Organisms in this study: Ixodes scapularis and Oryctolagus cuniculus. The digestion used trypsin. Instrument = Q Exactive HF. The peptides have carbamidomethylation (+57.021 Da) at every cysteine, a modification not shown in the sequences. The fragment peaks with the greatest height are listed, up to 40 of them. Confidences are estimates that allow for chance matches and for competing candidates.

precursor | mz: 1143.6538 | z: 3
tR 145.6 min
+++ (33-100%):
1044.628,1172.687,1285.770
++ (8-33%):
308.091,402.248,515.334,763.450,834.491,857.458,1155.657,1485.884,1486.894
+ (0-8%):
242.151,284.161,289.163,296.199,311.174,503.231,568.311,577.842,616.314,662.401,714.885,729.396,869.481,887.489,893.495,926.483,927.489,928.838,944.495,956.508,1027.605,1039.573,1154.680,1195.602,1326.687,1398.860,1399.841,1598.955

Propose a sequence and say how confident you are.
ILQCTLQSISSLTLGSQLSLIQPLATFLLNR
Certainty: 99%
Close rivals: none found

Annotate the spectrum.
internal LQ (242.15), y2+ (289.16), y3+ (402.25), internal LQCT (503.23), y4+ (515.33), y10-H2O++ (577.84), b5+ (616.31), y5+ (662.40), b6+ (729.40), y6+ (763.45), y7+ (834.49), b7+ (857.46), b8-H2O+ (926.48), b8-H2O+ isotope (927.49), b8+ (944.50), y9-NH3+ (1027.61), b9-H2O+ (1039.57), y9+ (1044.63), y10-H2O+ (1154.68), y10-NH3+ (1155.66), y10+ (1172.69), y11+ (1285.77), y12+ (1398.86), y13+ (1485.88), y13+ isotope (1486.89), y14+ (1598.96)